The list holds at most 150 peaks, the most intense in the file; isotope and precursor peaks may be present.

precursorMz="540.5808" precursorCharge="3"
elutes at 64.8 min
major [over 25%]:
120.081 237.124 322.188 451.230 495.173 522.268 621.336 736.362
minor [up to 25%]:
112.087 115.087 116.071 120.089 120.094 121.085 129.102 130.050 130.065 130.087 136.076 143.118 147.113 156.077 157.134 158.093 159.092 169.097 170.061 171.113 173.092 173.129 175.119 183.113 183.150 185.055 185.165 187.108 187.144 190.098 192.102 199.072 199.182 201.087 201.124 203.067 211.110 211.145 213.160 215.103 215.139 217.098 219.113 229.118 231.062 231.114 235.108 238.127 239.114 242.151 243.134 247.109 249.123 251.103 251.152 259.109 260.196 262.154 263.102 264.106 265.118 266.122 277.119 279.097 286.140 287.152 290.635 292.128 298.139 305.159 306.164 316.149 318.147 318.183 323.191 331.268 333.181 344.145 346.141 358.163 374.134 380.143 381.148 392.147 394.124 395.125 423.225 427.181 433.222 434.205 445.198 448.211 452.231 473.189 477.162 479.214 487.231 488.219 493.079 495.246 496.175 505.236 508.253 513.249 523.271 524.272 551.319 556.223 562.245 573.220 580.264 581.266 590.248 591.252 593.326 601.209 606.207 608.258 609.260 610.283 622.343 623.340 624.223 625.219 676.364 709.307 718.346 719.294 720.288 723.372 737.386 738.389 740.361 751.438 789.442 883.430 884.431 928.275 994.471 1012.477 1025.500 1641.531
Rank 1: TYDDIEFDVAEFR - 99%
PTMs: none; Calculated monoisotopic mass: 1618.7151 Da; Mass error: +3.4 ppm; Bonds covered: 11 of 12; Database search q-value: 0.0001; Neutral mass: 1618.721 Da; Order taken from the database: T1-Y2
Fragment ions: [(112.087, "immonium R-NH3"), (120.081, "immonium F"), (121.085, "immonium F isotope"), (136.076, "immonium Y"), (143.118, "internal VA-CO"), (158.093, "y1-NH3+"), (171.113, "internal VA"), (173.092, "internal AE-CO"), (175.119, "y1+"), (187.108, "internal DV-CO"), (201.087, "internal AE"), (201.124, "internal DI-CO"), (203.067, "internal DD-CO"), (215.103, "internal DV"), (215.139, "internal IE-CO"), (229.118, "internal DI"), (231.062, "internal DD"), (235.108, "internal FD-CO"), (237.124, "a2+"), (238.127, "a2+ isotope"), (243.134, "internal IE"), (247.109, "b2-H2O+"), (249.123, "internal EF-CO"), (251.103, "internal YD-CO"), (259.109, "internal EF-H2O"), (263.102, "internal FD"), (264.106, "internal FD isotope"), (265.118, "b2+"), (266.122, "b2+ isotope"), (277.119, "internal EF"), (279.097, "internal YD"), (286.140, "internal DVA"), (305.159, "y2-NH3+"), (306.164, "y2-NH3+ isotope"), (322.188, "y2+"), (323.191, "y2+ isotope"), (344.145, "internal DDI"), (358.163, "internal DIE"), (374.134, "internal EFD-H2O"), (380.143, "b3+"), (381.148, "b3+ isotope"), (392.147, "internal EFD"), (394.124, "internal YDD"), (395.125, "internal YDD isotope"), (433.222, "y3-H2O+"), (434.205, "y3-NH3+"), (451.230, "y3+"), (452.231, "y3+ isotope"), (473.189, "internal DDIE"), (477.162, "b4-H2O+"), (495.173, "b4+"), (496.175, "b4+ isotope"), (505.236, "y4-NH3+"), (522.268, "y4+"), (523.271, "y4+ isotope"), (524.272, "y4+ 2nd isotope"), (580.264, "a5+"), (581.266, "a5+ isotope"), (590.248, "b5-H2O+"), (591.252, "b5-H2O+ isotope"), (608.258, "b5+"), (609.260, "b5+ isotope"), (621.336, "y5+"), (622.343, "y5+ isotope"), (718.346, "y6-H2O+"), (719.294, "b6-H2O+"), (736.362, "y6+"), (883.430, "y7+"), (884.431, "y7+ isotope"), (994.471, "y8-H2O+"), (1012.477, "y8+")]

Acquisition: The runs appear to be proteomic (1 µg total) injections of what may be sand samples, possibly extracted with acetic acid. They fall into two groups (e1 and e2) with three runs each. Digestion protease: trypsin. Fragmentation type: HCD.